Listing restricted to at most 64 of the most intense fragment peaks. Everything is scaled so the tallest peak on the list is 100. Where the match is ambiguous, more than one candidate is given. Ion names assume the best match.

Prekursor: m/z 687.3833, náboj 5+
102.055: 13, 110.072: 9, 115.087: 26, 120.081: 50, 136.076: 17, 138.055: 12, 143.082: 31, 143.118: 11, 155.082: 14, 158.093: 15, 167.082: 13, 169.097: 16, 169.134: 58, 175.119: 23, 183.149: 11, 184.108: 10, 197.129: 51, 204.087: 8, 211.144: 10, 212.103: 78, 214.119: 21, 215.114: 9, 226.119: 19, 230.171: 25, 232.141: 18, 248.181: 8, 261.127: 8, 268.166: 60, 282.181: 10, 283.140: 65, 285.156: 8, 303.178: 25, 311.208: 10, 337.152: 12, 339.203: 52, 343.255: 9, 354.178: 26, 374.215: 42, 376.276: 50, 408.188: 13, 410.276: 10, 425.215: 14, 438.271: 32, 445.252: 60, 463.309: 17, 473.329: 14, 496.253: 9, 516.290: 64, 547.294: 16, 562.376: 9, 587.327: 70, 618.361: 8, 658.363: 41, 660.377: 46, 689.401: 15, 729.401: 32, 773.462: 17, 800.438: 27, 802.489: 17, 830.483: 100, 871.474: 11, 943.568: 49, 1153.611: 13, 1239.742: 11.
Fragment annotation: b6+ 830.483, internal-PN 212.103, y7+ 587.327, internal-PNA 283.140, y6+ 516.290, internal-GLP 268.166, y5+ 445.252, internal-PV-CO 169.134, internal-PVAA 339.203, internal-PV 197.129, b7+ 943.568, b4+ 660.377, y4+ 374.215, y8+ 658.363, y9+ 729.401, internal-PVAAV 438.271, internal-AA 143.082, y10+ 800.438, internal-PNAA 354.178, internal-AA-CO 115.087, y3+ 303.178, tag ion 230.171, y1+ 175.119, internal-AAA 214.119, internal-PGA 226.119, y2+ 232.141, a6+ 802.489, b5+ 773.462, b3+ 547.294, y1-NH3+ 158.093, internal-PG 155.082, internal-PNAAA 425.215, imm(E) 102.055, y14+ 1153.611, y11+ 871.474, internal-LP-CO 183.149, internal-LP 211.144, internal-PLA 282.181, internal-PN-CO 184.108, internal-PNAAAA 496.253, y2-NH3+ 215.114, internal-AAAA 285.156
Candidates, best first:
1. (tmt)-ETSLLGLPVAAVPGALS(ph)PLAIPNAAAAAAAAAAGR, 0.99
Calculated monoisotopic mass: 3431.8744 Da
Matched intensity: 80%
Observed mass: 3431.880 Da
Order not shown by the fragments: E1-S3, P8-I21, P22-A24

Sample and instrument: The origin of the sample is Homo sapiens. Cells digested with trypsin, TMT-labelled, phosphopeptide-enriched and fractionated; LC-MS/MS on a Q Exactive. Sample conditions: strain: MCF-7; material: cells; mixed conditions: estrogen; estrogen plus rapamycin. Instrument = Q Exactive.